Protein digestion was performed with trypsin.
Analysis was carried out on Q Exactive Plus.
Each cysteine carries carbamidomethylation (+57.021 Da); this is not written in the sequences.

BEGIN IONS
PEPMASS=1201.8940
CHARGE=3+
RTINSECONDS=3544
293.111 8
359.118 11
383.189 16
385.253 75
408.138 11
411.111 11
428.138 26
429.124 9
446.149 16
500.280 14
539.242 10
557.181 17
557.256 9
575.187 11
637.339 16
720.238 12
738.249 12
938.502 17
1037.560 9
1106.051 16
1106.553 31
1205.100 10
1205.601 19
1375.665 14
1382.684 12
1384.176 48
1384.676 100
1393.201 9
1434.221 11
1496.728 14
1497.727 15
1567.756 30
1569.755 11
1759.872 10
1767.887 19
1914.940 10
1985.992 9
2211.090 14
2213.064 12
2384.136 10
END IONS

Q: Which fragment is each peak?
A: 293.111 = internal EY, 359.118 = internal NDE, 383.189 = internal SPTP, 385.253 = y3, 408.138 = internal DEY, 428.138 = b4-H2O, 429.124 = b4-NH3, 446.149 = b4, 500.280 = y4, 557.181 = b5-H2O, 557.256 = internal PSSSPT, 575.187 = b5, 637.339 = y5, 720.238 = b6-H2O, 738.249 = b6, 938.502 = y8, 1037.560 = y9, 1106.051 = y20++, 1106.553 = y20++ iso1, 1205.100 = y22++, 1205.601 = y22++ iso1, 1375.665 = y26-NH3++, 1382.684 = y12, 1384.176 = y26++, 1384.676 = y26++ iso1, 1496.728 = y13, 1497.727 = y13 iso1, 1567.756 = y14, 1767.887 = y16, 1914.940 = y17, 1985.992 = y18, 2211.090 = y20

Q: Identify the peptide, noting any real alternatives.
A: ESNDEYVPSSSPTPQAFSIANSEEVSTLHDPIR - 0.99